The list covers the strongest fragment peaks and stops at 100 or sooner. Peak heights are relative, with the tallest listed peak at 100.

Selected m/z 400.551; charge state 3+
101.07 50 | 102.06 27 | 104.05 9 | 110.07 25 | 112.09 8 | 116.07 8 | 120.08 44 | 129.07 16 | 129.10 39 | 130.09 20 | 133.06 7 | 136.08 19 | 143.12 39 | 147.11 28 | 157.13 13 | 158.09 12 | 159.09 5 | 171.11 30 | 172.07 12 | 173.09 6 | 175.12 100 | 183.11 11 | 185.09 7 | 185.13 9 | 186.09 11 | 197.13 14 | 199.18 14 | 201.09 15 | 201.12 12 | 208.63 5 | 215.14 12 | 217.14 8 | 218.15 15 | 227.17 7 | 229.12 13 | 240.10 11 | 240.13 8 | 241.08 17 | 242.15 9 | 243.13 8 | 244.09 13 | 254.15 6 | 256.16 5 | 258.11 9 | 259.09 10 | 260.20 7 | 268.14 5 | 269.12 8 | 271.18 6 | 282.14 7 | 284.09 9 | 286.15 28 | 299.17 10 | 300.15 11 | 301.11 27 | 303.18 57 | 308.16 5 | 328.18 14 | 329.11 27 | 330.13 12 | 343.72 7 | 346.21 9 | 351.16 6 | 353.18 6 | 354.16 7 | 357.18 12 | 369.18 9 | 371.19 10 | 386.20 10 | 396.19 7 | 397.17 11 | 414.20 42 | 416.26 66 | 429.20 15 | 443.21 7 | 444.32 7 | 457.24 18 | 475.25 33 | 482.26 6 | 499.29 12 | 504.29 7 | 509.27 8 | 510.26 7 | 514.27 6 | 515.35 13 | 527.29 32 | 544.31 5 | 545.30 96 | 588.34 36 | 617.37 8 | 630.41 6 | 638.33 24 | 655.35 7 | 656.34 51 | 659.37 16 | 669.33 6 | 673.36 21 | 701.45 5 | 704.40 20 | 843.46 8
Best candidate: LDQGLQELQR
Estimated confidence: 0.99
Modified residues: none
Explained intensity: 45%
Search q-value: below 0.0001
From protein: Solute carrier family 22 member 12 (Slc22a12, Q8CFZ5)
Location: 292-301
Species: Mus musculus
Neutral mass: 1198.631 Da
Peak annotations: Q immonium (101.07), E immonium (102.06), R-NH3 immonium (112.09), y1-NH3 (158.09), y1 (175.12), a2 (201.12), y3++ (208.63), b2 (229.12), y2-NH3 (286.15), internal QGL (299.17), internal DQG (301.11), y2 (303.18), y5-H2O++ (328.18), internal LQE-H2O (353.18), b3 (357.18), internal LQE (371.19), a4 (386.20), b4-H2O (396.19), b4-NH3 (397.17), b4 (414.20), y3 (416.26), a5 (499.29), b5-H2O (509.27), b5-NH3 (510.26), b5 (527.29), y4 (545.30), y5-NH3 (656.34), y5 (673.36), y7 (843.46)

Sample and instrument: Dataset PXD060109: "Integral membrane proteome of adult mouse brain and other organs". The sample under study is from Mus musculus. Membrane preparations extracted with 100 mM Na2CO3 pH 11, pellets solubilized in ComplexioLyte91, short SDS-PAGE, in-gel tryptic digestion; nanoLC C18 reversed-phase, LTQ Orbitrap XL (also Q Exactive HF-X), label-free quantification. Recorded for this sample: genotype: wild type; material: kidney; extract: integral membrane fraction (carbonate-extracted); time: adult. Digest: trypsin.